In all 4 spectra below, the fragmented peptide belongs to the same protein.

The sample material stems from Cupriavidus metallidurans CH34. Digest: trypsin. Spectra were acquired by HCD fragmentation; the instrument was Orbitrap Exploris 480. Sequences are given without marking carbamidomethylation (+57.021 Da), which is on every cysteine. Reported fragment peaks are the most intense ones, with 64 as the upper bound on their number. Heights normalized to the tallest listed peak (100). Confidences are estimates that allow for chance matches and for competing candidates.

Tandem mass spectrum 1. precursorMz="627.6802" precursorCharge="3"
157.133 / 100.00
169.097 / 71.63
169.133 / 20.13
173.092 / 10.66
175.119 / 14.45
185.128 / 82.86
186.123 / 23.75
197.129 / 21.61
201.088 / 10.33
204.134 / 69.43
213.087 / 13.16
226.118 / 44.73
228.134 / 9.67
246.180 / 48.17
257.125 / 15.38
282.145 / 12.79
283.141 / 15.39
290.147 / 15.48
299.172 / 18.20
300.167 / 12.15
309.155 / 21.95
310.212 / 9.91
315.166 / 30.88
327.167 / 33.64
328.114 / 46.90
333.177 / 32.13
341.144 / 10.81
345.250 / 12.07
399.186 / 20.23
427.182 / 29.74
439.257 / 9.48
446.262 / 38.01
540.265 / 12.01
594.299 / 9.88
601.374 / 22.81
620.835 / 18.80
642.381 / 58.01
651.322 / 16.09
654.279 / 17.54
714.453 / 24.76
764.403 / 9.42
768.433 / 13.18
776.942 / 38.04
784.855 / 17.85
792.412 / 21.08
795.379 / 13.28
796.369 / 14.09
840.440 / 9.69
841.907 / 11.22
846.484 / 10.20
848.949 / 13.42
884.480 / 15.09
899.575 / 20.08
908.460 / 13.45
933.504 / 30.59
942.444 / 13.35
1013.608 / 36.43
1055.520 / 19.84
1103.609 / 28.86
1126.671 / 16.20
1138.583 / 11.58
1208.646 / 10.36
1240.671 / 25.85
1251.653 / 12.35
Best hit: IALSQQHGISGFPVLEGK
Probability correct: 99%
What each peak is: 157.13 a2; 185.13 b2; 186.12 y2-18; 204.13 y2; 310.21 internal PVL; 315.17 y3-18; 333.18 y3; 439.26 internal PVLE; 446.26 y4; 620.84 y12(2+); 642.38 y6; 792.41 y15(2+); 840.44 y16-17(2+); 848.95 y16(2+); 884.48 y17(2+); 933.50 y9; 1103.61 y11; 1240.67 y12

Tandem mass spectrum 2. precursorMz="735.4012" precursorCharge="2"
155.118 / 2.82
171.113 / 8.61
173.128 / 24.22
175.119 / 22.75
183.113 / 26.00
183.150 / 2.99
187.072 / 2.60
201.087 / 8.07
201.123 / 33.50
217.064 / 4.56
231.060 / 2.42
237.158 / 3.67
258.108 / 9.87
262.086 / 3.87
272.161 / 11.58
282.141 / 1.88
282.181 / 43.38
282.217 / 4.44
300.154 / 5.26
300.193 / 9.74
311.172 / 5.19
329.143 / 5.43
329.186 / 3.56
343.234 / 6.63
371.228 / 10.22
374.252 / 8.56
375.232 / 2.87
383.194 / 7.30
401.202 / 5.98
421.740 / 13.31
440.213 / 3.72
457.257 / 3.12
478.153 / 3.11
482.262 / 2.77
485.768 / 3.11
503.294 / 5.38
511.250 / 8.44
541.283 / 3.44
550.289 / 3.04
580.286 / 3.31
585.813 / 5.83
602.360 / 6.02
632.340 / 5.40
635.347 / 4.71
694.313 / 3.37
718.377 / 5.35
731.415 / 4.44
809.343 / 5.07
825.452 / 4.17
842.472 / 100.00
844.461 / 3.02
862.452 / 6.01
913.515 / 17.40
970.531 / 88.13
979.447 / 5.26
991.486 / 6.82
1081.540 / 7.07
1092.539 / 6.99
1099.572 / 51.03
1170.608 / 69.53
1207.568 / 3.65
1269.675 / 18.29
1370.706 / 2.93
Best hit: VTVAEGAPLEEAKR
Probability correct: 99%
What each peak is: 171.11 internal VA; 173.13 a2; 175.12 y1; 183.11 b2-18; 187.07 internal EG; 201.09 internal AE; 201.12 b2; 258.11 internal AEG; 272.16 internal TVA; 282.18 b3-18; 300.15 internal VAE; 300.19 b3; 329.14 internal AEGA; 343.23 a4; 371.23 b4; 374.25 y3; 401.20 internal TVAE; 421.74 y7(2+); 457.26 y8(2+); 482.26 b5-18; 485.77 y9(2+); 503.29 y4; 541.28 y10-18(2+); 550.29 y10(2+); 585.81 y11(2+); 632.34 y5; 635.35 y12(2+); 825.45 y7-17; 842.47 y7; 913.52 y8; 970.53 y9; 1099.57 y10; 1170.61 y11; 1269.68 y12; 1370.71 y13

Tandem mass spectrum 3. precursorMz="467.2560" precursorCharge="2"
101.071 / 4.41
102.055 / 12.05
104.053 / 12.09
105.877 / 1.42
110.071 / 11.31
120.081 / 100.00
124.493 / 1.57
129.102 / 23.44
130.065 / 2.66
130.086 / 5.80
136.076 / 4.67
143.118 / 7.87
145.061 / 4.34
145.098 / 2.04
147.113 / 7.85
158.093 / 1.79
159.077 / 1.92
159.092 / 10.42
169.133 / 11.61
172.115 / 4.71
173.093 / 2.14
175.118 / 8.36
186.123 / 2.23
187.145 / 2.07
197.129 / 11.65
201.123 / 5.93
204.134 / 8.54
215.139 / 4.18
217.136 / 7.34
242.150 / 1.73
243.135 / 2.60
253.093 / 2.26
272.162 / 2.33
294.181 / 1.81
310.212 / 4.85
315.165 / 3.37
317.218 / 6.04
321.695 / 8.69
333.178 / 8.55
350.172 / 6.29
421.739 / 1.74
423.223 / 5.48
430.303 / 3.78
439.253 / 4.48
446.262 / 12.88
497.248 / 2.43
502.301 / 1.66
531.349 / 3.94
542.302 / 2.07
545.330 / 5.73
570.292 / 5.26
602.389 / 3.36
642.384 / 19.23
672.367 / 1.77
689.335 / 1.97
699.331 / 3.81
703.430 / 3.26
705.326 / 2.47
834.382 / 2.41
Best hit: SGFPVLEGK
Probability correct: 99%
What each peak is: 102.06 immonium E; 120.08 immonium F; 129.10 y1-18; 130.09 y1-17; 145.06 b2; 147.11 y1; 169.13 internal PV-28; 186.12 y2-18; 197.13 internal PV; 204.13 y2; 215.14 internal LE-28; 243.14 internal LE; 310.21 internal PVL; 315.17 y3-18; 321.70 y6(2+); 333.18 y3; 439.25 internal PVLE; 446.26 y4; 545.33 y5; 642.38 y6

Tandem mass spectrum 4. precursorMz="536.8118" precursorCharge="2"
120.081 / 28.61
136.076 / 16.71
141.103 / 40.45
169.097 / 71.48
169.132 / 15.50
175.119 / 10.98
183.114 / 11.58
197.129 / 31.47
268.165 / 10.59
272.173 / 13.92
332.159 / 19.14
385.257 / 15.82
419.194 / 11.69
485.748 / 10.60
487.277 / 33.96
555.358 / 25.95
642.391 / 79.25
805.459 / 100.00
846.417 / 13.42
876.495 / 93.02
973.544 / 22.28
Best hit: VPAYSAVLPR
Probability correct: 99%
What each peak is: 136.08 immonium Y; 141.10 internal PA-28; 169.10 internal PA; 169.13 a2; 175.12 y1; 197.13 b2; 268.17 b3; 272.17 y2; 332.16 internal PAY; 385.26 y3; 419.19 internal PAYS; 487.28 y9(2+); 555.36 y5; 642.39 y6; 805.46 y7; 876.50 y8; 973.54 y9

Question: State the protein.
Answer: Inosine-5'-monophosphate dehydrogenase (guaB, Q1LND2).

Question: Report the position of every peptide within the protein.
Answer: VPAYSAVLPR (16-25), IALSQQHGISGFPVLEGK (109-126), SGFPVLEGK (118-126), VTVAEGAPLEEAKR (158-171).

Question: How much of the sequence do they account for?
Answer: Of 487 residues, they cover 42 (9%).